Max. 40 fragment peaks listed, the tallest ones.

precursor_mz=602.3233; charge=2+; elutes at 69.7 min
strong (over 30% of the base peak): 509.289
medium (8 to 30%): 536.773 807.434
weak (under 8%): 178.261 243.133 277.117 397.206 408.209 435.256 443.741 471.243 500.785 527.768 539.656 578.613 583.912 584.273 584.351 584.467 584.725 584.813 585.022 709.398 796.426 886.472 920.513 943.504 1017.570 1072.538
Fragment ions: 408.21 = y3 +FEL, 807.43 = y7, 920.51 = y8 +L, 1017.57 = y9 +P, 509.29 = y9^2+, 397.21 = b4, 709.40 = b7 +GRV, 796.43 = b8 +S, 943.50 = b9 +F, 1072.54 = b10 +E, 536.77 = b10^2+, 243.13 = y2-18, 527.77 = b10-18^2+, 277.12 = int(FE)
First choice: GEPLGRVSFEL
Chance of being right: 99%
Formula: C54H86N14O17; Precursor error: +2.1 ppm; Bond coverage: 7 of 10; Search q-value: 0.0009; From protein: Peptidyl-prolyl cis-trans isomerase A (PPIA, P62937); Taxon: Homo sapiens; Precursor neutral mass: 1202.632 Da; Residues whose order the peaks leave open: G1-E2, G5-V7

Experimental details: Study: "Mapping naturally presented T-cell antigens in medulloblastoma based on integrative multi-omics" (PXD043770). Source organism: Homo sapiens. Conditions of this sample: material: brain tumor tissue; clinical group: medulloblastoma; extract: HLA class I immunoprecipitation (W6/32). These are peptides measured without any protease digest. Peptides were fragmented with CID and the spectra were recorded on Orbitrap Fusion Lumos.